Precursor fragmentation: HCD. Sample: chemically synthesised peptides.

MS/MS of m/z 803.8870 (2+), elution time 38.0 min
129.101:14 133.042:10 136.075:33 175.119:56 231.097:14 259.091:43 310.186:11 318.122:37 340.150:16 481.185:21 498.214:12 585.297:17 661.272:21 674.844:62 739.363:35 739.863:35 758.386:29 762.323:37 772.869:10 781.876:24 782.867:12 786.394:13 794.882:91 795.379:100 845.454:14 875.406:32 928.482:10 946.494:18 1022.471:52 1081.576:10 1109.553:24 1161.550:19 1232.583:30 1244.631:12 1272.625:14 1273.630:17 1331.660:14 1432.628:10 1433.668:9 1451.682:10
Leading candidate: EEVARFLTYYC(+57.02)R
Confidence: secure
Modifications: carbamidomethylation on C11 | Molecular formula: C72H107N19O21S | Calculated mass: 1605.7610 Da | Share of listed intensity explained: 85% | Observed mass: 1605.759 Da | Residues the ladder does not order: V3-R5
Interpreted peaks:
175.12	y1 +R
498.21	y3 +YC(+57.02)
661.27	y4 +Y
762.32	y5 +T
875.41	y6 +L
1022.47	y7 +F
674.84	y10(2+) +VAR
739.36	y11(2+) +E
259.09	b2 +EE
585.30	b5 +VAR
845.45	b7 +FL
946.49	b8 +T
1109.55	b9 +Y
1272.63	b10 +Y
318.12	y2-NH3
481.19	y3-NH3
1161.55	y8-NH3
1232.58	y9-NH3
1331.66	y10-NH3
340.15	b3-H2O
928.48	b8-H2O
231.10	a2
1244.63	a10
794.88	p-H2O(2+)
795.38	p-NH3(2+)
133.04	imm. C(cam)
136.08	imm. Y
739.86	y11(2+) iso1
1273.63	b10 iso1